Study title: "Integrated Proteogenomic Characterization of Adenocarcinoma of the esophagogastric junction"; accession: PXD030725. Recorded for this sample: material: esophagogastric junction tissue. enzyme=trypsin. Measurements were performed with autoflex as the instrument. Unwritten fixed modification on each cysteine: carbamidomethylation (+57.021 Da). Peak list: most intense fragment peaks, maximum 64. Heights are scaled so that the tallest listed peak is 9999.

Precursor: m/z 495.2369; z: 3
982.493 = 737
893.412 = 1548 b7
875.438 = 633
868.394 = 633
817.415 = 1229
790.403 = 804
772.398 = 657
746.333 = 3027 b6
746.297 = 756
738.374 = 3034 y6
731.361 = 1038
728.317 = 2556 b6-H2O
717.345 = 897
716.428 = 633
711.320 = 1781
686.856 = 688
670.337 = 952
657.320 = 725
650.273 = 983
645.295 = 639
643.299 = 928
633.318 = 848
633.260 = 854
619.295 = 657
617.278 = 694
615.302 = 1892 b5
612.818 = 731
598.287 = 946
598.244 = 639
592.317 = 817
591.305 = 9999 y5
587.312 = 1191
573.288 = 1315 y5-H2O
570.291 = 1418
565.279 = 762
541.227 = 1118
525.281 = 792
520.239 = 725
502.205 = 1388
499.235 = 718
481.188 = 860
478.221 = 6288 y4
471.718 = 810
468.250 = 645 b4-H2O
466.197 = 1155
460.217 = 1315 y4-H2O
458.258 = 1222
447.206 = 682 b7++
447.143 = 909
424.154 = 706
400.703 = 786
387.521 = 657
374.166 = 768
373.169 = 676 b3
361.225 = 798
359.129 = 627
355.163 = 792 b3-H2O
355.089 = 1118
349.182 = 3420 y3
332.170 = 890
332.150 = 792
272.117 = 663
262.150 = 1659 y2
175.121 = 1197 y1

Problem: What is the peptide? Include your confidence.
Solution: EKDIEMFLESSR
Probability correct: 99%

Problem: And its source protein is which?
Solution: Striatin-interacting protein 1 (STRIP1, Q5VSL9), residues 430 to 441.

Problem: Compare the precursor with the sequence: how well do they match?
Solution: Against the calculated m/z of 495.2414, the error is -9.1 ppm.

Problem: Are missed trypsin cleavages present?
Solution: 1, located after K2.

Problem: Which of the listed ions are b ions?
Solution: b3, b5, b6 and b7.